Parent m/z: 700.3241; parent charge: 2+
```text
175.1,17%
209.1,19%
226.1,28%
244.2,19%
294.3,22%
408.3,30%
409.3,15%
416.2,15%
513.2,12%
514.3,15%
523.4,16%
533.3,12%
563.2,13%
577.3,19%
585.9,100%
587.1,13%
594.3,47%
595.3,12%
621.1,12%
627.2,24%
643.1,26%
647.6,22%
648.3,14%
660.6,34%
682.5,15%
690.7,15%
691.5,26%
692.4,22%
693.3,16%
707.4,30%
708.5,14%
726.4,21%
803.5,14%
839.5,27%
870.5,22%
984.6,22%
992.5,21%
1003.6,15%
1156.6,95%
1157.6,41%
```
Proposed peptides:
1. DKGDNYIADNFK | highly likely, 90%
Modified residues: none
Monoisotopic mass: 1398.6416 Da
Precursor error: -5.6 ppm
Share of listed intensity explained: 53%
Cleavages seen: 9 of 11
Neutral mass: 1398.634 Da
Residues whose order the peaks leave open: G3-D4, F11-K12
Peaks accounted for:
- 294.3: y2
- 408.3: y3
- 523.4: y4
- 594.3: y5
- 707.4: y6
- 870.5: y7
- 984.6: y8
- 1156.6: y10
- 643.1: y11++
- 244.2: b2
- 416.2: b4
- 992.5: b9
- 577.3: y5-NH3
- 226.1: b2-H2O
- 513.2: b5-NH3
- 691.5: prec-H2O++
- 595.3: y5 M+1
- 708.5: y6 M+1
- 1157.6: y10 M+1

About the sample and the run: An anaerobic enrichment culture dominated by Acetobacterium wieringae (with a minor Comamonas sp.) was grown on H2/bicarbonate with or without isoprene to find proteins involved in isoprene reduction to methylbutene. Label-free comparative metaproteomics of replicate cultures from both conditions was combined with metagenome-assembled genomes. Conditions of this sample: organism: enrichment culture (Acetobacterium wieringae and Comamonas sp.); material: cells; medium: H2/bicarbonate minimal medium; treatment: no isoprene; time: 10 days. Digestion enzyme: trypsin. For these measurements the instrument was Orbitrap Fusion Lumos and fragmentation was done by HCD. The fragment scans are low resolution (about ±0.5 m/z).